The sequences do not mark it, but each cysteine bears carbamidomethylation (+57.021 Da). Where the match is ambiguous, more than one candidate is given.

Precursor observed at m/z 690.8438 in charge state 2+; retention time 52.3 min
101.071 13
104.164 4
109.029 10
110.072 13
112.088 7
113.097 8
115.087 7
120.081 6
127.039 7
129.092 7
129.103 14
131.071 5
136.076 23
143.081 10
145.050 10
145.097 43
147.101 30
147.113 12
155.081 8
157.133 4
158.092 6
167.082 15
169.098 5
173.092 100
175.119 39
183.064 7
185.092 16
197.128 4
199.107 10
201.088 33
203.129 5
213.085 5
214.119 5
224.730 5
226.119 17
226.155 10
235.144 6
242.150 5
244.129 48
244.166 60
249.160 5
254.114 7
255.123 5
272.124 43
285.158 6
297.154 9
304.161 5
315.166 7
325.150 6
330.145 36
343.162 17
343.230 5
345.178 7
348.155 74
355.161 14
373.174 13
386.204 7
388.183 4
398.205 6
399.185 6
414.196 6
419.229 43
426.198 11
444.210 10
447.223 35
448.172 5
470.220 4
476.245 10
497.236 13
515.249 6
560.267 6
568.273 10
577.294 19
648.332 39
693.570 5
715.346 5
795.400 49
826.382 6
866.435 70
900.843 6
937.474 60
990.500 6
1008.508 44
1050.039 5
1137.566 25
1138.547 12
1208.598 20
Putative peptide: TAAEAAAFATATER
Chance of being right: 0.99
Runners-up: none found
PTMs: none; Formula: C58H93N17O22; Mass error: +3.6 ppm; Explained intensity: 58%; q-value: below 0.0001; From protein: EF-hand domain-containing protein (CHLRE_05g242200v5, A0A2K3DSF6); Taxon: Chlamydomonas reinhardtii; Measured neutral mass: 1379.673 Da
Explained peaks: imm. R-17 112.088, internal-AA-28 115.087, imm. F 120.081, internal-AA 143.081, a2 145.097, b2-18 155.081, y1-17 158.092, b2 173.092, y1 175.119, internal-AE 201.088, internal-AAA 214.119, b3-18 226.119, b3 244.129, internal-AAE-18 254.114, internal-AAE 272.124, y2 304.161, internal-AAEA 343.162, a4 345.178, b4-18 355.161, b4 373.174, y3-17 388.183, y7^2+ 398.205, b5-18 426.198, b5 444.210, y4 476.245, b6-18 497.236, b6 515.249, y5-17 560.267, b7-18 568.273, y5 577.294, y6 648.332, b8-18 715.346, y7 795.400, y8 866.435, y9 937.474, y10-18 990.500, y10 1008.508, y11 1137.566, y12 1208.598

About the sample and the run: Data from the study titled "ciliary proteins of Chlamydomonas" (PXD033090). Taxon: Chlamydomonas reinhardtii. Sample conditions: strain: 21gr (CC-1690, mt+); genotype: wild type; material: cilia. Enzyme: trypsin. The spectra come from Q Exactive HF, and fragmentation was by HCD.